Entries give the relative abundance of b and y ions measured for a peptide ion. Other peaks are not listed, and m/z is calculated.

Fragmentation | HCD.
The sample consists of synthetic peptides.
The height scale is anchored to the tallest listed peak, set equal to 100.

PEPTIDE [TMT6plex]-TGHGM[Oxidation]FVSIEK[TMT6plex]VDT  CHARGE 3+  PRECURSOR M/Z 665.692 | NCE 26
291.664 7 b(4)++
365.181 51 b(5)++
438.715 100 b(6)++
488.250 95 b(7)++
525.298 10 b(3)
531.766 41 b(8)++
560.327 2 y(8)++
582.320 5 b(4)
652.829 17 b(10)++
691.419 22 y(4)
729.355 5 b(5)
820.461 34 y(5)
831.458 2 b(11)++
876.424 2 b(6)
933.545 17 y(6)
975.492 5 b(7)
1020.577 54 y(7)
1119.646 10 y(8)
1266.714 2 y(9)

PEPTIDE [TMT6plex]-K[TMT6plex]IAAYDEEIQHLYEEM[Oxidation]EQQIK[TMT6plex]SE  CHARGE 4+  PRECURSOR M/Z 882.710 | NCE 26
386.278 7 b(3)++
421.797 11 b(4)++
481.279 7 y(6)++
503.328 4 b(5)++
560.842 18 b(6)++
586.326 42 b(11)+++
592.350 100 y(3)
619.318 13 y(8)++
624.021 82 b(12)+++
678.375 69 b(13)+++
689.885 11 b(8)++
705.434 51 y(4)
721.389 64 b(14)+++
746.427 16 b(9)++
764.404 64 b(15)+++
810.456 53 b(10)++
813.415 64 b(16)+++
833.493 47 y(5)
856.430 71 b(17)+++
899.116 62 b(18)+++
935.527 13 b(12)++
941.802 89 b(19)+++
954.964 11 y(13)++
961.552 27 y(6)
979.497 47 b(20)+++
1017.059 9 b(13)++
1081.580 16 b(14)++
1090.594 16 y(7)
1146.102 11 b(15)++
1204.578 7 y(17)++
1237.630 11 y(8)
1284.141 9 b(17)++
1366.672 13 y(9)
1495.715 11 y(10)
1658.778 7 y(11)

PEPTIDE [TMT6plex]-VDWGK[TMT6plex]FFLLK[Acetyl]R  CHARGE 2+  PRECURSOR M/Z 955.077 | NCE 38
175.119 71 y(1)
329.239 41 b(1)
345.224 12 y(2)
444.266 100 b(2)
458.309 9 y(3)
571.393 14 y(4)
596.350 6 b(6)++
611.897 7 y(7)++
630.345 9 b(3)
640.408 9 y(8)++
669.884 19 b(7)++
687.366 7 b(4)
718.461 15 y(5)
726.426 24 b(8)++
733.448 61 y(9)++
782.968 16 b(9)++
790.961 8 y(10)++
865.529 16 y(6)
868.021 18 b(10)++
1044.624 12 b(5)
1191.693 8 b(6)
1279.809 15 y(8)
1465.888 28 y(9)
1564.929 9 b(9)
1735.035 10 b(10)

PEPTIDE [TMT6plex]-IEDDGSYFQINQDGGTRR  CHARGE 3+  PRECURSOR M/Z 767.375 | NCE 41
166.114 1 y(2)++
175.119 70 y(1)
216.638 1 y(3)++
245.148 3 y(4)++
273.659 100 y(5)++
331.172 3 y(6)++
331.220 4 y(2)
343.254 29 b(1)
395.202 3 y(7)++
432.268 2 y(3)
452.223 6 y(8)++
472.297 20 b(2)
508.765 2 y(9)++
546.311 29 y(5)
572.794 2 y(10)++
587.324 36 b(3)
646.329 4 y(11)++
661.338 5 y(6)
702.351 47 b(4)
759.372 32 b(5)
771.376 2 y(13)++
789.396 2 y(7)
799.887 20 y(14)++
846.404 84 b(6)
857.401 5 y(15)++
903.439 4 y(8)
979.435 2 y(17)++
1009.468 46 b(7)
1063.503 3 b(17)++
1156.536 14 b(8)
1284.595 7 b(9)

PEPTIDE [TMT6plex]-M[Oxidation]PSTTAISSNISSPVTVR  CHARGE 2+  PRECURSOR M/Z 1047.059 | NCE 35
175.119 39 y(1)
274.187 7 y(2)
375.235 7 y(3)
377.206 41 b(1)
474.258 2 b(2)
561.290 4 b(3)
571.356 20 y(5)
658.388 11 y(6)
662.338 2 b(4)
745.420 14 y(7)
763.386 5 b(5)
834.423 9 b(6)
858.504 9 y(8)
858.960 4 y(17)++
947.507 5 b(7)
972.547 12 y(9)
1034.539 2 b(8)
1059.579 18 y(10)
1146.611 50 y(11)
1259.695 25 y(12)
1330.733 30 y(13)
1431.780 29 y(14)
1532.828 18 y(15)
1619.860 9 y(16)
1716.913 100 y(17)

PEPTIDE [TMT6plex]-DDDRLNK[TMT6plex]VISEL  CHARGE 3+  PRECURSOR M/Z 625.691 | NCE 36
132.102 6 y(1)
261.145 2 y(2)
345.197 17 b(1)
348.177 4 y(3)
366.180 17 b(4)++
422.722 1 b(5)++
460.224 100 b(2)
479.743 5 b(6)++
575.251 32 b(3)
650.911 39 y(9)++
658.372 3 b(7)++
707.906 9 b(8)++
708.425 97 y(10)++
764.448 4 b(9)++
765.938 13 y(11)++
872.486 2 b(11)++
958.479 2 b(6)
1031.630 3 y(7)
1144.714 3 y(8)